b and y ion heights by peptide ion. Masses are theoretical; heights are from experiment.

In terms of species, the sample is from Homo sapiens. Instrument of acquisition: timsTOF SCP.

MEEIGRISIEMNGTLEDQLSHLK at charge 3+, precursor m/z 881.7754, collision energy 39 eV
390.13=0.37 "b3"
484.29=0.73 "y4"
579.79=1.00 "b10++"
620.83=0.85 "y11++"
702.34=0.72 "b12++"
781.37=0.73 "b14++"
829.42=0.50 "b7"
840.46=0.72 "y7"
969.50=0.93 "y8"
1082.58=0.58 "y9"
1127.60=0.65 "y20++"
1158.58=0.48 "b10"

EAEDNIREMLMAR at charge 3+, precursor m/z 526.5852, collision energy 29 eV
311.16=0.20 "y5++"
377.20=0.65 "y3"
453.74=0.57 "y7++"
490.28=0.36 "y4"
510.28=0.35 "y8++"
567.30=0.76 "y9++"
621.32=0.70 "y5"
624.81=1.00 "y10++"
689.33=0.63 "y11++"
724.85=0.41 "y12++"
750.36=0.21 "y6"
957.43=0.34 "b8"

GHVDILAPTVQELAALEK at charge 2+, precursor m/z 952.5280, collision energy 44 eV
294.16=0.54 "b3"
389.24=0.71 "y3"
409.18=0.53 "b4"
460.28=0.36 "y4"
522.27=1.00 "b5"
531.31=0.50 "y5"
635.35=0.53 "b6"
644.40=0.33 "y6"
706.39=0.41 "b7"
773.44=0.21 "y7"
901.50=0.21 "y8"
1198.67=0.36 "y11"
1269.70=0.12 "y12"
1382.79=0.35 "y13"

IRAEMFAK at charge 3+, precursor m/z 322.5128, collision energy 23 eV
341.23=0.39 "b3"
365.22=0.71 "y3"
470.27=1.00 "b4"
496.26=0.06 "y4"
601.31=0.66 "b5"

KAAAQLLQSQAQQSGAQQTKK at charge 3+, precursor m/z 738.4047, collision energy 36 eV
342.21=0.23 "b4"
348.72=0.40 "b7++"
376.26=0.41 "y3"
412.75=0.97 "b8++"
424.24=0.39 "y8++"
456.27=0.42 "b9++"
470.27=0.30 "b5"
504.31=0.03 "y4"
520.30=0.12 "b10++"
552.29=0.50 "y10++"
555.82=0.37 "b11++"
583.36=0.31 "b6"
619.85=0.37 "b12++"
632.37=0.35 "y5"
651.84=0.43 "y12++"
683.88=0.46 "b13++"
695.36=0.42 "y13++"
696.44=1.00 "b7"
703.41=0.28 "y6"
727.39=0.36 "b14++"
759.39=0.48 "y14++"
760.43=0.45 "y7"
815.93=0.30 "y15++"
824.50=0.27 "b8"
847.46=0.54 "y8"
872.47=0.42 "y16++"
911.53=0.36 "b9"
936.50=0.39 "y17++"
972.02=0.61 "y18++"
975.52=0.10 "y9"
1039.59=0.34 "b10"
1043.06=0.53 "y20++"
1103.58=0.21 "y10"
1110.63=0.24 "b11"
1174.62=0.17 "y11"
1238.69=0.24 "b12"
1366.74=0.28 "b13"